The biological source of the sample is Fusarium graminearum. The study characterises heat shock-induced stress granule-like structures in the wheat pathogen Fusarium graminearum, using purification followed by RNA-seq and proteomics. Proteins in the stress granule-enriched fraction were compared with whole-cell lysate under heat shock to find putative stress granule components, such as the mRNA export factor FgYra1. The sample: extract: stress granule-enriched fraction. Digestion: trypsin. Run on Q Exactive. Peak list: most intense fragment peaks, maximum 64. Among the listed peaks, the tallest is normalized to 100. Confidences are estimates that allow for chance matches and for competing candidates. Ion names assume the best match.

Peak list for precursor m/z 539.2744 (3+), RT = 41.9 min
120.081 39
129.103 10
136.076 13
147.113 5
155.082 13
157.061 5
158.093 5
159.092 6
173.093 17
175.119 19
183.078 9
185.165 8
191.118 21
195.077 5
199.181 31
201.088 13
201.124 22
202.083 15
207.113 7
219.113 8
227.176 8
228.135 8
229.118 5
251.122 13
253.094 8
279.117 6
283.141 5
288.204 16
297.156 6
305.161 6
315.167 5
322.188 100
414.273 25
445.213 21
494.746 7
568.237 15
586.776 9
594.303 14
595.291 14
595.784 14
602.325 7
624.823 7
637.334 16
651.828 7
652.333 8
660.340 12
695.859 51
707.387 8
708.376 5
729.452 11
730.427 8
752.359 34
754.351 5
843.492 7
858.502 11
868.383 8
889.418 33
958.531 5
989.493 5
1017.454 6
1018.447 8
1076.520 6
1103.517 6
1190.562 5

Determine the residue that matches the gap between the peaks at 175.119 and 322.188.
A residue mass of 147.068, that of phenylalanine (F), matches the observed gap of 147.069.

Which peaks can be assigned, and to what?
m/z 175.119: y1
m/z 322.188: y2
m/z 219.113: y3++
m/z 637.334: y5
m/z 752.359: y6
m/z 889.418: y7
m/z 445.213: y7++
m/z 494.746: y8++
m/z 595.291: y10++
m/z 651.828: y11++
m/z 708.376: y12++
m/z 201.088: b2
m/z 158.093: y1-NH3
m/z 305.161: y2-NH3
m/z 586.776: y10-NH3++
m/z 183.078: b2-H2O
m/z 173.093: a2
m/z 199.181: int LI-CO
m/z 201.124: int TV
m/z 202.083: int NS
m/z 227.176: int LI
m/z 228.135: int IN
m/z 253.094: int HD
m/z 297.156: int INS-H2O
m/z 315.167: int INS
m/z 120.081: F immonium
m/z 652.333: y11++ M+1

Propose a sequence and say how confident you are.
EALINSVHDTVDFR (very high)

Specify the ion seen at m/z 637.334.
The identity of the m/z 637.334 peak is y5: the last 5 residues (TVDFR), charge 1+.

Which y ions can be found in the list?
y1, y2, y3, y5, y6, y7, y8, y10, y11 and y12.